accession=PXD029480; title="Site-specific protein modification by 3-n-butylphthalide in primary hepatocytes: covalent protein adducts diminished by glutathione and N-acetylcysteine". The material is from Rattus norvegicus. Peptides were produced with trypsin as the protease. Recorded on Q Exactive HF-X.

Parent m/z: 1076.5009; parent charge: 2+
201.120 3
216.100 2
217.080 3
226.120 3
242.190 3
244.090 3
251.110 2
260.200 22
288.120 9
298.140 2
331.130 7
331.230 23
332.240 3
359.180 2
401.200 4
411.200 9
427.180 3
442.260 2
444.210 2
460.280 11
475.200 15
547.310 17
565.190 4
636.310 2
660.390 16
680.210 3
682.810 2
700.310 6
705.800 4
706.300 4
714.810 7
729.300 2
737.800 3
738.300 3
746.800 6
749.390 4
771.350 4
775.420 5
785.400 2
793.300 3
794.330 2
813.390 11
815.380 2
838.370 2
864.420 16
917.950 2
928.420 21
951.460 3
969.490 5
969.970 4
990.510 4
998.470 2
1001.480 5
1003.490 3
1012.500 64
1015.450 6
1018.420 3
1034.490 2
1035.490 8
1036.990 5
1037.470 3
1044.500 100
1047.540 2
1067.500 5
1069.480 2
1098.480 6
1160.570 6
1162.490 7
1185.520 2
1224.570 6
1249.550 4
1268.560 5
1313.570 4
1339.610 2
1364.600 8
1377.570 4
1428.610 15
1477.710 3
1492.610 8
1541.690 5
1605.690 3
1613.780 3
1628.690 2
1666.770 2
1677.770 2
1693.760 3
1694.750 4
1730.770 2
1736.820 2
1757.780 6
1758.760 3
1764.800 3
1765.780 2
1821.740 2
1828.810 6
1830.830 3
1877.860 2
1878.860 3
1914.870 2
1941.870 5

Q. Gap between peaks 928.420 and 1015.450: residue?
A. The peaks are 87.030 apart, matching serine (S) with residue mass 87.032.

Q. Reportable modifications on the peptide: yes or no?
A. Yes, this peptide has acetylation on the N-terminus, oxidation on M1 and oxidation on M9.

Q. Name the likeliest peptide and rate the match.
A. [+42.0106]-M[+15.9949]ERPQLDSM[+15.9949]SQDLSEALK, 99%

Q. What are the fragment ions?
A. precursor-CH4SO²⁺ at 1044.500; y3 at 331.230; y2 at 260.200; b7 at 928.420; y5 at 547.310; y6 at 660.390; b7-CH4SO at 864.420; b12-CH4SO at 1428.610; b3 at 475.200; b6 at 813.390; y4 at 460.280; internal SEA at 288.120; b3-CH4SO at 411.200; b12 at 1492.610; b9 at 1162.490; y11 at 1224.570; b12²⁺ at 746.800; b8 at 1015.450; b16-CH4SO at 1828.810; b5 at 700.310; b13-CH4SO at 1541.690; y7 at 775.420; precursor-H2O²⁺ at 1067.500; b6-CH4SO at 749.390; b11 at 1377.570; internal LSEA at 401.200; y9 at 990.510; b12-NH3²⁺ at 738.300; b13 at 1605.690; b8-CH4SO at 951.460; b12-H2O²⁺ at 737.800; b15 at 1821.740; y15 at 1677.770; b13-H2O²⁺ at 794.330; a6 at 785.400; y4-H2O at 442.260; internal QLDS at 444.210; b10-CH4SO at 1185.520; b5-CH4SO at 636.310; y12 at 1339.610

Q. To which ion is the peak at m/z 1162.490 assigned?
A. The identity of the m/z 1162.490 peak is b9: the first 9 residues (MERPQLDSM), charge 1+.

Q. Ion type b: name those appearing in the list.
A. b3, b5, b6, b7, b8, b9, b11, b12, b13 and b15.